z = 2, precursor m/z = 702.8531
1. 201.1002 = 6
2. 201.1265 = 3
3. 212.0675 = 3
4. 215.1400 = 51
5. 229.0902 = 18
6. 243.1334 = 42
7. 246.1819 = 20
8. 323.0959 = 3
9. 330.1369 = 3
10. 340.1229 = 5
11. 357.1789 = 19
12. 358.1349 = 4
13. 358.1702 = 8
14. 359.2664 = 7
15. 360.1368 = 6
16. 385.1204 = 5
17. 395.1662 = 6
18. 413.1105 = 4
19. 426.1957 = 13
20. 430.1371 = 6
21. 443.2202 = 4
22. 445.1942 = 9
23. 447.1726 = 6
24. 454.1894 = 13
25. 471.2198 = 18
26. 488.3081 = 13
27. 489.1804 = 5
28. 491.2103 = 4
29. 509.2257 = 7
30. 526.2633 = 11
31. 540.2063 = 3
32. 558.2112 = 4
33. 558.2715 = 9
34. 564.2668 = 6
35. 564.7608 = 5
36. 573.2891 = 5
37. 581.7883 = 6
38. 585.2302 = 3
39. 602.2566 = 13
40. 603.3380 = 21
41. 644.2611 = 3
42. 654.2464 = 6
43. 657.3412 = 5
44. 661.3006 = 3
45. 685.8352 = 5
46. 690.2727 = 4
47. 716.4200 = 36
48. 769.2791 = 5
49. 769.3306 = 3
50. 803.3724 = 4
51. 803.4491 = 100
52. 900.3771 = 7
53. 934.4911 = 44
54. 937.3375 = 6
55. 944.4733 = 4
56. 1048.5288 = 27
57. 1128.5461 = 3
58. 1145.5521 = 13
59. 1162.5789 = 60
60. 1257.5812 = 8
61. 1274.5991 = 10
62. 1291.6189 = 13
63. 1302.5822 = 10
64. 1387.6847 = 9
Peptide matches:
1. LENNMSLDEIVK (99%)
Modified residues: none
Formula: C59H101N15O22S
Calculated mass: 1403.6966 Da
Explained intensity: 71%
Backbone bonds with an ion: 10 of 11
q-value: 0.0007
Source protein: Carbamoyl-phosphate synthase [ammonia], mitochondrial (Cps1, P07756)
Location: 858-869
Organism: Rattus norvegicus
Measured neutral mass: 1403.692 Da
Peptide ends: one end was not made by the enzyme
Order not shown by the fragments: V11-K12
Interpreted peaks:
* 215.14 = a2
* 243.13 = b2
* 246.18 = y2
* 340.12 = int ENN-H2O
* 357.18 = b3
* 358.13 = int ENN
* 359.27 = y3
* 445.19 = int SLDE
* 454.19 = b4-NH3
* 471.22 = b4
* 488.31 = y4
* 581.79 = y10++
* 585.23 = b5-NH3
* 602.26 = b5
* 603.34 = y5
* 716.42 = y6
* 803.45 = y7
* 900.38 = b8-NH3
* 934.49 = y8
* 1048.53 = y9
* 1145.55 = y10-NH3
* 1162.58 = y10
* 1274.60 = y11-NH3
* 1291.62 = y11

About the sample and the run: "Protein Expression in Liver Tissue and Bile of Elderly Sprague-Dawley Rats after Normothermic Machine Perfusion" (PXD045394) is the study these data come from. Sample: Rattus norvegicus. The study asks how donor age affects liver graft quality during normothermic ex vivo machine perfusion. Livers from 3- and 12-month-old rats were either perfused for 6 hours at 37 °C or kept in static cold storage as reference (6 per group). Liver tissue and bile after perfusion were analysed by label-free proteomics. Recorded for this sample: strain: Sprague-Dawley; material: liver tissue. enzyme=trypsin. What were the spectra measured on? impact II.